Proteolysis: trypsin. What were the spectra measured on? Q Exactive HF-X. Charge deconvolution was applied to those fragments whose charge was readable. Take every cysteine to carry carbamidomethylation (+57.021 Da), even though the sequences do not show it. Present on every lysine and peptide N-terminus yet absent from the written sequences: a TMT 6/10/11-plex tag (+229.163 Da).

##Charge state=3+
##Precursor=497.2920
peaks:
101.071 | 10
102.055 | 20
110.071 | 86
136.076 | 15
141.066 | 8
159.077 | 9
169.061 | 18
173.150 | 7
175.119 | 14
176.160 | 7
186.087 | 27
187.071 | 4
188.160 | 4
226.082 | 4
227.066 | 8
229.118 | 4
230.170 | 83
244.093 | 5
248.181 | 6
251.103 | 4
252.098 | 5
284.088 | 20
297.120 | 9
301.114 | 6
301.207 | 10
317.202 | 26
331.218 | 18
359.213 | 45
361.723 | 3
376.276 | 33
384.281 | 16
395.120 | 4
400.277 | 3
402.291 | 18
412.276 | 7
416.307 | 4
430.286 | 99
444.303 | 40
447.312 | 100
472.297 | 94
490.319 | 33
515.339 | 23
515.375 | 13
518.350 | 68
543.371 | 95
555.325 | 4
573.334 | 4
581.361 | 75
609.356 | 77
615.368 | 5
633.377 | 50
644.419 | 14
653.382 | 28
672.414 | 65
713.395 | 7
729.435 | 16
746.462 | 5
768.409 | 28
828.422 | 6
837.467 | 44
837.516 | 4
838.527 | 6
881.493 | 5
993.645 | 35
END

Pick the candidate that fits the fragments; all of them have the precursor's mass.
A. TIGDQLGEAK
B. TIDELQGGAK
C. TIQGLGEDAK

A.

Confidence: 98%
Ion assignments: 376.276 -> y1, 447.312 -> y2, 633.377 -> y4, 746.462 -> y5, 331.218 -> b1, 444.303 -> b2, 430.286 -> y2-NH3, 615.368 -> y4-H2O, 729.435 -> y5-NH3, 416.307 -> a2, 301.114 -> int GDQ, 101.071 -> imm(Q), 102.055 -> imm(E), 230.170 -> whole tag